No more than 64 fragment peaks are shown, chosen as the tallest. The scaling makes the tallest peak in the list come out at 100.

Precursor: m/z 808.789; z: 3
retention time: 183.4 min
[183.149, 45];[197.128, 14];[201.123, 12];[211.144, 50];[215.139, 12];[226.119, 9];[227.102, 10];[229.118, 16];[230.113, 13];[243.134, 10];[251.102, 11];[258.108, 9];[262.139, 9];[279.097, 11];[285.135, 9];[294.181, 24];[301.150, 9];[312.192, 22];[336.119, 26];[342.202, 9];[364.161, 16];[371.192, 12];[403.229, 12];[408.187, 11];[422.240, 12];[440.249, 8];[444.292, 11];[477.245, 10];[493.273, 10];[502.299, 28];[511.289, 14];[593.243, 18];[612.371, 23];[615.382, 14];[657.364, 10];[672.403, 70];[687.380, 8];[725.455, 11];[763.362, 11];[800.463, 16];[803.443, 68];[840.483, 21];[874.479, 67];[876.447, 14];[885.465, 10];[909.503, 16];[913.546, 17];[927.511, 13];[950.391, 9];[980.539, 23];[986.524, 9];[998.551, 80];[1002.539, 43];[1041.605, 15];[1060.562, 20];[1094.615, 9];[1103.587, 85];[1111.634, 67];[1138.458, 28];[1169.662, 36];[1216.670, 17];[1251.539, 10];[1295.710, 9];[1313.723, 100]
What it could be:
* KLQEILDSAIPLTQAMGIVVER (99%)
Modifications: none | Formula: C107H186N28O33S | Theoretical neutral mass: 2423.3458 Da | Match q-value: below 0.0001 | Neutral mass: 2423.345 Da
Identified fragments: 183.149 = internal-IP-CO, 197.128 = internal-LT-H2O, 201.123 = internal-LD-CO, 211.144 = internal-IP, 215.139 = internal-LT, 229.118 = internal-LD, 230.113 = internal-TQ, 243.134 = internal-EI, 258.108 = internal-QE, 294.181 = internal-PLT-H2O, 301.150 = internal-TQA, 312.192 = internal-PLT, 342.202 = internal-ILD, 371.192 = internal-LQE, 403.229 = y3, 440.249 = internal-PLTQ, 502.299 = y4, 511.289 = internal-PLTQA, 612.371 = b5, 615.382 = y5, 657.364 = y12^2+, 672.403 = y6, 725.455 = b6, 803.443 = y7, 840.483 = b7, 874.479 = y8, 909.503 = b8-H2O, 927.511 = b8, 980.539 = b9-H2O, 998.551 = b9, 1002.539 = y9, 1094.615 = b10-NH3, 1103.587 = y10, 1111.634 = b10, 1216.670 = y11, 1295.710 = y12-H2O, 1313.723 = y12
Likely co-fragmented peptide: YKDLQDIIAILGMDELSDEDK [z=3] - 262.139 = y2, 593.243 = y5, 763.362 = b6, 876.447 = b7, 950.391 = y8, 1060.562 = b9, 1138.458 = y10, 1251.539 = y11

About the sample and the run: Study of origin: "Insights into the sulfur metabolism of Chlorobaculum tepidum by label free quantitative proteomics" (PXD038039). The sample analysed here came from Chlorobaculum tepidum TLS. Conditions of this sample: material: whole cell lysate; time: 20 hours post incubation. The protease used was trypsin. The method of fragmentation was HCD.